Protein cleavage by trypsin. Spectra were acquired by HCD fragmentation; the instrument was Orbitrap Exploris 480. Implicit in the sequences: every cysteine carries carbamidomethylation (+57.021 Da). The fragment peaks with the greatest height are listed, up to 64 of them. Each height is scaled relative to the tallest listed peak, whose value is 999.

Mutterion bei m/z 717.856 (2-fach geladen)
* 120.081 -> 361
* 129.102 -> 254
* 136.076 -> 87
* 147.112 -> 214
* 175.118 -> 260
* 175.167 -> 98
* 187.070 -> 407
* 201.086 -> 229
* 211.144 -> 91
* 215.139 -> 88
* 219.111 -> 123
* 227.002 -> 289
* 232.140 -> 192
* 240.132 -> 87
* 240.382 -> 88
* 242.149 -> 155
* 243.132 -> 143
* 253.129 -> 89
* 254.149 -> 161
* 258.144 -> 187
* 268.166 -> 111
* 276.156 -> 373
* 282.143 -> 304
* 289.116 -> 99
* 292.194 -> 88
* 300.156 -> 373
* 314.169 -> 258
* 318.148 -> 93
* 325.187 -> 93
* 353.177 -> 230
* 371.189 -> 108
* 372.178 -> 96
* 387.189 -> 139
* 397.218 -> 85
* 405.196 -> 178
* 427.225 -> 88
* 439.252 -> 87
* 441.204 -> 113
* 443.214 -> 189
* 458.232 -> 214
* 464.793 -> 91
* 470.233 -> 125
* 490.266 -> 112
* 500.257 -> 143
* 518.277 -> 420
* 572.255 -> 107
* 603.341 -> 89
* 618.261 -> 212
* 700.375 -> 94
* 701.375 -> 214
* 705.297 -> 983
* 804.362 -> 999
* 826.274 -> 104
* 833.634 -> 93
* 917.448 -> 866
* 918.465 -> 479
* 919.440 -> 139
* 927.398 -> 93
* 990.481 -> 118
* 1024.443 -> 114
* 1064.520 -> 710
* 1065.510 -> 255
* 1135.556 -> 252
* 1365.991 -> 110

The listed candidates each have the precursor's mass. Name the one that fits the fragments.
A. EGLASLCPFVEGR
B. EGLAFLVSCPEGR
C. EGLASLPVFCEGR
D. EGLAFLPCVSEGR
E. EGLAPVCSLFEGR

Best fit: B
In terms of matched b and y ions, the counts are 8 for A, 12 for B, 8 for C, 9 for D and 7 for E.

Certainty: very high, 99%
Peak annotations: 120.081 (imm(F)) | 175.118 (y1) | 187.070 (b2) | 219.111 (int AF) | 232.140 (y2) | 242.149 (int GLA) | 282.143 (b3-H2O) | 300.156 (b3) | 353.177 (b4-H2O) | 371.189 (b4) | 441.204 (y4-NH3) | 458.232 (y4) | 500.257 (b5-H2O) | 618.261 (y5) | 705.297 (y6) | 804.362 (y7) | 917.448 (y8) | 1064.520 (y9) | 1135.556 (y10)